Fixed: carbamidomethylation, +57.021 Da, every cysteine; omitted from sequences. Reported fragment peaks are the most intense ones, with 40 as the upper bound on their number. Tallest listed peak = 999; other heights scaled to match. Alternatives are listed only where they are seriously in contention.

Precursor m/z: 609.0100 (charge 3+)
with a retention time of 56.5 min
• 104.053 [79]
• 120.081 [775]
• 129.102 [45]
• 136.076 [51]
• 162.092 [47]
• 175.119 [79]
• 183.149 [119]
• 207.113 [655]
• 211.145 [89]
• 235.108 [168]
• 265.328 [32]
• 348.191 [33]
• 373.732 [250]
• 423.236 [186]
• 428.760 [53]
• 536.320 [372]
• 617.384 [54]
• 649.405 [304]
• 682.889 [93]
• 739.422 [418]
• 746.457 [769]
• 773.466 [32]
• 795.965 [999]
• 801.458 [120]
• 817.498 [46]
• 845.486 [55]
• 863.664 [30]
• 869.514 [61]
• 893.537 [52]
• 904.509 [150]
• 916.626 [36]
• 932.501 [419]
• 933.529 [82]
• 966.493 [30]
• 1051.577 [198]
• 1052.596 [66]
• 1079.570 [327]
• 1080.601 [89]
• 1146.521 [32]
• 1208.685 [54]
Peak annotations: 175.119 (y1) | 423.236 (y3) | 536.320 (y4) | 649.405 (y5) | 746.457 (y6) | 373.732 (y6++) | 739.422 (y12++) | 795.965 (y13++) | 235.108 (b2) | 348.191 (b3) | 617.384 (b5) | 801.458 (b7) | 932.501 (b8) | 1079.570 (b9) | 207.113 (a2) | 773.466 (a7) | 904.509 (a8) | 1051.577 (a9) | 183.149 (PL-CO internal) | 211.145 (PL internal) | 104.053 (immonium M) | 120.081 (immonium F)
Sequence: SFILRPSMFPLLTFR (prob. 99%)
Modifications: none
Mass error: -2.1 ppm
Bonds covered: 10 of 14
Source protein: Cytochrome P450 11B1, mitochondrial (CYP11B1, P15538)
Position in protein: 486-500
Stretches of unproven order: S1-F2, L4-R5, P6-S7, T13-F14

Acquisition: Source organism: Homo sapiens. Dissociation method: HCD.